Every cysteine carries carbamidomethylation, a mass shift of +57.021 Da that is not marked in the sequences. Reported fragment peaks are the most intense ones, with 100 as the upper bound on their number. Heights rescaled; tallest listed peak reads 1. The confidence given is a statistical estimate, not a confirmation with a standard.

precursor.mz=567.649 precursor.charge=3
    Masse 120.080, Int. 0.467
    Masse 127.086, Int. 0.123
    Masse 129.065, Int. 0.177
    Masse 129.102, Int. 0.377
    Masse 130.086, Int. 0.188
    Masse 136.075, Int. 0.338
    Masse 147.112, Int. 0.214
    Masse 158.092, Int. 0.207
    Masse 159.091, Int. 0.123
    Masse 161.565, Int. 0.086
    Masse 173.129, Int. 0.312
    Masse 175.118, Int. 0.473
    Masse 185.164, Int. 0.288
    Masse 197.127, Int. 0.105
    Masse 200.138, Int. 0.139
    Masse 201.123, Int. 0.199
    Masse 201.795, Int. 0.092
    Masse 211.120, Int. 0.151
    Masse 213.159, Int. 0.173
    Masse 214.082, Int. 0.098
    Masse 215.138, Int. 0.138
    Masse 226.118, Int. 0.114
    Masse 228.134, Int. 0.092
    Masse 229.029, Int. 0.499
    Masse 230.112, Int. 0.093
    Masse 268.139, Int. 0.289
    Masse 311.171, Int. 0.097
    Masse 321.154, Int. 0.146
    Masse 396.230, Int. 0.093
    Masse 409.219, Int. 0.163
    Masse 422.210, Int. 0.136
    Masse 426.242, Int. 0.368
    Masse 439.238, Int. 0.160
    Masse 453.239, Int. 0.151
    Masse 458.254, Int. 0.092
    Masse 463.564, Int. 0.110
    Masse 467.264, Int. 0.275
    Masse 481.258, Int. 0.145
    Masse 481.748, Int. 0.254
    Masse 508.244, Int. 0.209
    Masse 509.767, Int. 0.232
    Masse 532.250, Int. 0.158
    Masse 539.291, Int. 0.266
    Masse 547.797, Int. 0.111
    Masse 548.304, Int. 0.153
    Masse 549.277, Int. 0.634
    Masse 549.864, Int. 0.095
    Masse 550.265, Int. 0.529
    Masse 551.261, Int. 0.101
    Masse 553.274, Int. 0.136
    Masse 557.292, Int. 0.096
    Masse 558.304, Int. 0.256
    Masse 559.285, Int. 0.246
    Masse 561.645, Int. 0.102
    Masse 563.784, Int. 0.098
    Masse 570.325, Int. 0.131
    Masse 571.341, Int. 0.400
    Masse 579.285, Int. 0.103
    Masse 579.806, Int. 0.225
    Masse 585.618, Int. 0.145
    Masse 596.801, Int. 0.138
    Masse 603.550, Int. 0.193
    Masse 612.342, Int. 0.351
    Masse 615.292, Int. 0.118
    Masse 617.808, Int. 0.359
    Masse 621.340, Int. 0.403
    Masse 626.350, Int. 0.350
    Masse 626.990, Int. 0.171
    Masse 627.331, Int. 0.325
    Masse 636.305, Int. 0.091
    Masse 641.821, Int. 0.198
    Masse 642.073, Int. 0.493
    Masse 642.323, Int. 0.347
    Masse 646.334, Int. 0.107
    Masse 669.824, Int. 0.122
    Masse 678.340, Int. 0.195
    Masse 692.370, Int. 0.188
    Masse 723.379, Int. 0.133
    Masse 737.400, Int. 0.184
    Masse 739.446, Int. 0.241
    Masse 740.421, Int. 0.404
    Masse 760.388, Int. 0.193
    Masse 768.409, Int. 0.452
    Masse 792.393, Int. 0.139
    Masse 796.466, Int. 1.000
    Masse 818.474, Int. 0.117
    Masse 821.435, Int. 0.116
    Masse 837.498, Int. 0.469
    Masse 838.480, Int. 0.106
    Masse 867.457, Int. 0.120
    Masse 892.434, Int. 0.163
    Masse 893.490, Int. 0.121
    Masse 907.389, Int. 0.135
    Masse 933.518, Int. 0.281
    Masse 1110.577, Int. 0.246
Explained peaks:
120.08: imm. F
158.09: y(1)-NH3
175.12: y(1)
211.12: b(2)-NH3
311.17: b(6)^2
396.23: b(4)
409.22: y(4)-NH3
426.24: y(4)
453.24: b(8)^2
458.25: y(9)-H2O^2
467.26: y(9)^2
481.75: b(9)^2
561.65: p-H2O^3
579.81: b(11)-H2O^2
621.34: b(6)
626.35: y(6)
737.40: y(14)^2
739.45: y(7)
740.42: a(7)
768.41: b(7)
796.47: y(8)
933.52: y(9)
Hits:
1. ARPAPQFHGLTVPGPR: 0.99
PTMs: none; Elemental formula: C77H121N25O19; Calculated monoisotopic mass: 1699.9271 Da; Share of listed intensity explained: 31%; Cleavages seen: 9 of 15; Observed mass: 1699.925 Da; Specificity: one end was not made by the enzyme

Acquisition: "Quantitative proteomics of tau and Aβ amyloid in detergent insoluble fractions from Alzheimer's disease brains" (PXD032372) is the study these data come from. Organism of origin: Homo sapiens. Recorded for this sample: material: frontal cortex; clinical group: Alzheimer's disease. Proteolysis: trypsin. The peptide ions were fragmented by HCD; the mass spectrometer was Orbitrap Eclipse.